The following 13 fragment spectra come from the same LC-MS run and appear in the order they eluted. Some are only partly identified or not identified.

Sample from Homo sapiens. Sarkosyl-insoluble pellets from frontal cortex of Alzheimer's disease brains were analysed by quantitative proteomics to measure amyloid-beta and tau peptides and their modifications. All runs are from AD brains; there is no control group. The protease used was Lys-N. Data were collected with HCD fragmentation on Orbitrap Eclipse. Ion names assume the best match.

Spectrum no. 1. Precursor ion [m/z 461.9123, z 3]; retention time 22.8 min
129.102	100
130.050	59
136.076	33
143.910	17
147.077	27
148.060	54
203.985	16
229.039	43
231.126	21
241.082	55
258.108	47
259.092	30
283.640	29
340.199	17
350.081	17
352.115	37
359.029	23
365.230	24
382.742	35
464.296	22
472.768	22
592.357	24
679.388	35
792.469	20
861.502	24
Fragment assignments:
148.060,y(1) +E
365.230,b(3) +KHV
464.296,b(4) +V
592.357,b(5) +Q
679.388,b(6) +S
340.199,b(6)^2
792.469,b(7) +I
130.050,y(1)-18
258.108,y(2)-18
259.092,y(2)-17
861.502,b(8)-18
Top candidate: KHVVQSISTQQE
Conf.: almost certain
Calculated mass: 1382.7154 Da | Matched intensity: 43% | Order not shown by the fragments: K1-V3, S8-Q11

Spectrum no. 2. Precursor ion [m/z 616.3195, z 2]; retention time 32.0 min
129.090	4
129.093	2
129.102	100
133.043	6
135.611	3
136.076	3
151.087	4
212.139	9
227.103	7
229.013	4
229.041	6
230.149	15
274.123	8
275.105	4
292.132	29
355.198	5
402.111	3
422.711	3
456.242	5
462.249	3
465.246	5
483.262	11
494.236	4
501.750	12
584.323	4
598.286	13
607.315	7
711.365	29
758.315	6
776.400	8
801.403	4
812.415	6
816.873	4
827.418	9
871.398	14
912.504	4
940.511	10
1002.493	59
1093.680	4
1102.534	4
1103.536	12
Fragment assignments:
292.132,y(2) +C(+57.02)L
776.400,y(6)
1002.493,y(8) +PE
501.750,y(8)^2
1103.536,y(9) +T
230.149,b(2) +KT
456.242,b(4) +PE
827.418,b(7) +KQD
940.511,b(8) +I
274.123,y(2)-18
212.139,b(2)-18
462.249,b(8)-17^2
607.315,precursor-18^2
355.198,PEK internal
598.286,PEKQD internal
711.365,PEKQDI internal
133.043,C(cam) immonium
Top candidate: KTPEKQDIC(+57.02)L
Conf.: almost certain
Calculated mass: 1230.6278 Da | Matched intensity: 53% | Order not shown by the fragments: P3-E4, K5-D7, C9-L10

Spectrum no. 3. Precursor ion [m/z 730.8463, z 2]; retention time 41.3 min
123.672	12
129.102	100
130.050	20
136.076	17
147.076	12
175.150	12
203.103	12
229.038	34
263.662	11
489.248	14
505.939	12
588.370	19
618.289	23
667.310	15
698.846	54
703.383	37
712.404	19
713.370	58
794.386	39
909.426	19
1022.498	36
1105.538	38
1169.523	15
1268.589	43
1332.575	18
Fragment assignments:
794.386,y(7)
909.426,y(8) +D
1022.498,y(9) +L
1169.523,y(10) +M(+15.99)
1332.575,y(11) +Y
667.310,b(5)
1105.538,y(10)-64
1268.589,y(11)-64
698.846,precursor-64^2
136.076,Y immonium
Top candidate: KYM(+15.99)LDC(+57.02)RTSLSA
Conf.: highly likely
Calculated mass: 1459.6799 Da | Matched intensity: 43% | Order not shown by the fragments: C6-A12

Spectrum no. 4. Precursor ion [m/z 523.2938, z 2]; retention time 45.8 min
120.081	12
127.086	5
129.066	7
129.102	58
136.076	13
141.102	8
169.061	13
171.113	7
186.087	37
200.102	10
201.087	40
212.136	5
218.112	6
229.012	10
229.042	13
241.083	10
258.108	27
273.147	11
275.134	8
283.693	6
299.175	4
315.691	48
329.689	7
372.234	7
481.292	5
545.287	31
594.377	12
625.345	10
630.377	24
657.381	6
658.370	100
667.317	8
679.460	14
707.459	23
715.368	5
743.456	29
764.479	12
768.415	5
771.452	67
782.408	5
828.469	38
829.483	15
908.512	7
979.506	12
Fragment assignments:
218.112,y(2) +QA
275.134,y(3) +G
545.287,b(4)
273.147,b(4)^2
658.370,b(5) +I
329.689,b(5)^2
771.452,b(6) +I
828.469,b(7) +G
200.102,y(2)-18
201.087,y(2)-17
258.108,y(3)-17
707.459,b(6)-64
764.479,b(7)-64
630.377,a(5)
743.456,a(6)
171.113,IG internal
186.087,GQ internal
Top candidate: M(+15.99)LRQIIGQA
Conf.: almost certain
Calculated mass: 1044.5750 Da | Matched intensity: 60% | Order not shown by the fragments: M1-Q4, Q8-A9

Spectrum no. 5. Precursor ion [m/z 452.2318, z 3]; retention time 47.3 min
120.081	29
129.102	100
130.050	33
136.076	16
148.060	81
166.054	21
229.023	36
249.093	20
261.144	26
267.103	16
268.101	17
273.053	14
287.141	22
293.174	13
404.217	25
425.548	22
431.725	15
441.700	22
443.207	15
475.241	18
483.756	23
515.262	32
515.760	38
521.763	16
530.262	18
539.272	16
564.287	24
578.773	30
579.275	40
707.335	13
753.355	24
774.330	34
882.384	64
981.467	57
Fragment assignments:
148.060,y(1) +E
261.144,y(2) +L
753.355,b(7)
882.384,b(8) +E
441.700,b(8)^2
981.467,b(9) +V
130.050,y(1)-18
539.272,b(10)-17^2
Top candidate: KHTDAAEEVLLE
Conf.: highly likely
Calculated mass: 1353.6776 Da | Matched intensity: 33% | Order not shown by the fragments: K1-E7

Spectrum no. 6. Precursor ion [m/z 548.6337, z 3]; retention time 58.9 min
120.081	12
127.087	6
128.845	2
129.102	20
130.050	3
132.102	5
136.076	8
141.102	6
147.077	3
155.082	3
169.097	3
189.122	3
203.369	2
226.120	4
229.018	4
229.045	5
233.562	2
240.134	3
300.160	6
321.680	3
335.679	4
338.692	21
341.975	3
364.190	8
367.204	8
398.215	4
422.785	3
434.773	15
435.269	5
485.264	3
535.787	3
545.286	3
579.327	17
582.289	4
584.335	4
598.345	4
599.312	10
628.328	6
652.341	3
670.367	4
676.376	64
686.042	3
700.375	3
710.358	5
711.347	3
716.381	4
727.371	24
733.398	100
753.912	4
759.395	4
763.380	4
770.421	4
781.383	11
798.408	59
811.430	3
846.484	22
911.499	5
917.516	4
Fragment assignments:
132.102,y(1) +L
189.122,y(2) +G
579.327,y(5) +SRF
676.376,y(6) +P
338.692,y(6)^2
733.398,y(7) +G
367.204,y(7)^2
846.484,y(8) +I
917.516,y(9) +A
485.264,b(4)
599.312,b(5) +N
300.160,b(5)^2
335.679,b(6)^2 +A
727.371,b(7) +G
364.190,b(7)^2
798.408,b(8) +A
911.499,b(9) +I
716.381,y(7)-17
240.134,b(2)-17
120.081,b(2)-18^2
582.289,b(5)-17
652.341,b(6)-18
781.383,b(8)-17
127.087,GP-28 internal
155.082,GP internal
398.215,GPSR internal
545.286,PSRFG internal
Top candidate: KQVENAGAIGPSRFGL
Conf.: almost certain
Calculated mass: 1642.8791 Da | Matched intensity: 74% | Order not shown by the fragments: K1-E4, S12-F14

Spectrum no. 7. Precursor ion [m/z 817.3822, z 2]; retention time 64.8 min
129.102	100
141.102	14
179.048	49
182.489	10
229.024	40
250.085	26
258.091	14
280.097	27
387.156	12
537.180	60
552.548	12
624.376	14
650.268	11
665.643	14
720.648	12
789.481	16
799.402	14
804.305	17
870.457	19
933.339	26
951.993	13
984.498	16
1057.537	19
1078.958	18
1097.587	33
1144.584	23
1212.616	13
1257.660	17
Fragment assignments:
179.048,y(1) +C(+57.02)
280.097,y(2) +T
537.180,y(4) +PC(+57.02)
650.268,y(5) +L
870.457,b(8)
984.498,b(9) +N
1097.587,b(10) +L
Top candidate: KEVAELEANLPC(+57.02)TC(+57.02)
Conf.: highly likely
Calculated mass: 1632.7487 Da | Matched intensity: 33% | Order not shown by the fragments: K1-A8, P11-C12

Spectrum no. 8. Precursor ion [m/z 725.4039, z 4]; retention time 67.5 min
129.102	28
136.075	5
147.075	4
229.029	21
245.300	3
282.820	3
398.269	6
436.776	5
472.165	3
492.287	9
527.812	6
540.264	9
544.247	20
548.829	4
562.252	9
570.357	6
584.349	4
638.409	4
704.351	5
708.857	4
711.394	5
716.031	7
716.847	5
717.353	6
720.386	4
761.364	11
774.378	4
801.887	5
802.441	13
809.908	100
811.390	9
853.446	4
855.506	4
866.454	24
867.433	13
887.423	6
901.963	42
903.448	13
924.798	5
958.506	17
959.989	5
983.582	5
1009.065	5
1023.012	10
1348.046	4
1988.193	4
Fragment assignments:
527.812,y(11)^2
761.364,y(15)^2
809.908,y(16)^2 +P
540.264,y(16)^3
866.454,y(17)^2 +L
901.963,y(18)^2 +A
958.506,y(19)^2 +I
398.269,b(4)
983.582,b(9)
492.287,b(9)^2
548.829,b(10)^2 +I
584.349,b(11)^2 +A
708.857,y(14)-18^2
136.075,Y immonium
Top candidate: KAVVKTDIQIALPSGC(+57.02)YGRVAPRSGLAA
Conf.: about even

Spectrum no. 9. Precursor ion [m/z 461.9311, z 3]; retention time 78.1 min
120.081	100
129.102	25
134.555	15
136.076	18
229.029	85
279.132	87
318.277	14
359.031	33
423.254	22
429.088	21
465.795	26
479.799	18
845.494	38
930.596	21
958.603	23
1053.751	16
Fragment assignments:
279.132,y(2) +PY
845.494,b(7)
423.254,b(7)^2
479.799,b(8)^2 +L
120.081,F immonium
136.076,Y immonium
Top candidate: KLRYVANLFPY
Conf.: more likely than not
Competing matches: KLRYVANIFPY [less likely]

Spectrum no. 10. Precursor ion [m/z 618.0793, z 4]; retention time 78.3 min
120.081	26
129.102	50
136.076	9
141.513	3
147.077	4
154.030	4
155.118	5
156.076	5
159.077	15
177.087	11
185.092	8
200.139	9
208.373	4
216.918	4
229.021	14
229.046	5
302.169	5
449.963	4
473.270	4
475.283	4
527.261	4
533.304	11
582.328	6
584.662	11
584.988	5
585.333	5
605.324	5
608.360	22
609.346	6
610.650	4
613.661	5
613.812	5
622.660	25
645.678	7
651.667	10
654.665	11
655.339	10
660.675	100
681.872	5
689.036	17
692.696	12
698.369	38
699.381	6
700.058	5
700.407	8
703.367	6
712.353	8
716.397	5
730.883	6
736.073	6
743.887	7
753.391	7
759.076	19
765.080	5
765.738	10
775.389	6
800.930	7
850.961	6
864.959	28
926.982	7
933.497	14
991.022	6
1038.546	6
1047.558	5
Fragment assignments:
177.087,y(2) +AS
200.139,b(2) +KA
473.270,b(5) +TTA
743.887,b(15)^2
864.959,b(17)^2 +IE
933.497,b(18)^2 +H
622.660,b(18)^3
660.675,b(19)^3 +N
698.369,b(20)^3 +L
736.073,b(21)^3 +L
765.080,b(22)^3 +S
159.077,y(2)-18
1038.546,b(20)-17^2
Top candidate: KATTADGSSILDRAVIEHNLLSAS
Conf.: highly likely
Calculated mass: 2468.2871 Da | Matched intensity: 38% | Order not shown by the fragments: K1-A2, T3-A5, D6-V15, I16-E17, A23-S24

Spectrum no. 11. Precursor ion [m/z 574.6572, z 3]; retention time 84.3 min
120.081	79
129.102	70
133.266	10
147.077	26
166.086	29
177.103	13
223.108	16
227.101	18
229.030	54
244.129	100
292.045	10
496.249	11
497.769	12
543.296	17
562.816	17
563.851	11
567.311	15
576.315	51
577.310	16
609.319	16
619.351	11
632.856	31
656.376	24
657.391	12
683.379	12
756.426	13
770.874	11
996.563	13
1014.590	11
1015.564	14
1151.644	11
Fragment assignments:
147.077,y(1) +Q
244.129,y(2) +P
543.296,b(4)
656.376,b(5) +L
576.315,b(10)^2
632.856,b(11)^2 +I
227.101,y(2)-17
996.563,b(9)-18
567.311,b(10)-18^2
Top candidate: KWEVLIGSTHILTPQ
Conf.: highly likely
Calculated mass: 1720.9512 Da | Matched intensity: 39% | Order not shown by the fragments: K1-V4, I6-H10, L12-T13

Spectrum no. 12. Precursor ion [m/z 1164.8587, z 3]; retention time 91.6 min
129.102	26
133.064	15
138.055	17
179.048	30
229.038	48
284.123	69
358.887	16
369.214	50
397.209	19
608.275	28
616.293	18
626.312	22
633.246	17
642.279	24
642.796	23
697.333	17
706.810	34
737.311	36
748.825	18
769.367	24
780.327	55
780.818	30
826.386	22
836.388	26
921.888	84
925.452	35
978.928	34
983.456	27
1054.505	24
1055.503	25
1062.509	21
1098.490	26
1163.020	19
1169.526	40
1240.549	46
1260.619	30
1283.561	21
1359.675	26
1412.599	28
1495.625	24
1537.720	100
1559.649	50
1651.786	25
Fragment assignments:
179.048,y(1) +C(+57.02)
608.275,y(5)
737.311,y(6) +E
836.388,y(7) +V
983.456,y(8) +F
1098.490,y(9) +D
1169.526,y(10) +A
1240.549,y(11) +A
1537.720,y(14) +PSL
769.367,y(14)^2
1163.020,y(21)^2
626.312,b(5)
697.333,b(6) +A
826.386,b(7) +E
925.452,b(8) +V
1054.505,b(9) +E
1283.561,b(11) +ND
642.279,b(11)^2
1412.599,b(12) +E
706.810,b(12)^2
1559.649,b(13) +M(+15.99)
780.327,b(13)^2
921.888,b(16)^2 +PAD
284.123,PAD internal
369.214,PSLA internal
397.209,PADL internal
1055.503,b(9) iso1
Top candidate: KSHC(+57.02)IAEVENDEM(+15.99)PADLPSLAADFVESKDVC(+57.02)
Conf.: almost certain
Calculated mass: 3491.5531 Da | Matched intensity: 72% | Order not shown by the fragments: K1-I5, P14-D16, P18-L20, S27-V30

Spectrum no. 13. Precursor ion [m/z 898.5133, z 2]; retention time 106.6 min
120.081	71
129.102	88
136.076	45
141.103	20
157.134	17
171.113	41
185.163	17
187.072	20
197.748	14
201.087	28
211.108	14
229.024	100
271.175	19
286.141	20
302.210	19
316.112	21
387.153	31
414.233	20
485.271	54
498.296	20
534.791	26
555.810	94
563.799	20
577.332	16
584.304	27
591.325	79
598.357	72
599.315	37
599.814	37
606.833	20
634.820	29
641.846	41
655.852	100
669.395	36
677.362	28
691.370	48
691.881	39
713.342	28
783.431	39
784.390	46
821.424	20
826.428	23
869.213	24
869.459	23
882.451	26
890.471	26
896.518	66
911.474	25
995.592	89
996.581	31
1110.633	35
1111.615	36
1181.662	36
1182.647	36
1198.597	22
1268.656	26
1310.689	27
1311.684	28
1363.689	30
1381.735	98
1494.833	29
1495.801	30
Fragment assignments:
302.210,y(3) +VAL
414.233,b(4)
485.271,b(5) +A
598.357,b(6) +I
669.395,b(7) +A
783.431,b(9) +GG
896.518,b(10) +L
995.592,b(11) +V
498.296,b(11)^2
1110.633,b(12) +D
555.810,b(12)^2
1181.662,b(13) +A
591.325,b(13)^2
1310.689,b(14) +E
655.852,b(14)^2
1381.735,b(15) +A
691.370,b(15)^2
1494.833,b(16) +L
171.113,VA internal
187.072,DA internal
201.087,AE internal
286.141,DVA internal
316.112,DAE internal
387.153,DAEA internal
1311.684,b(14) iso1
Top candidate: KDVAAIAGGLVDAEALVAL
Conf.: almost certain
Calculated mass: 1795.0091 Da | Matched intensity: 49% | Order not shown by the fragments: K1-A4, V17-L19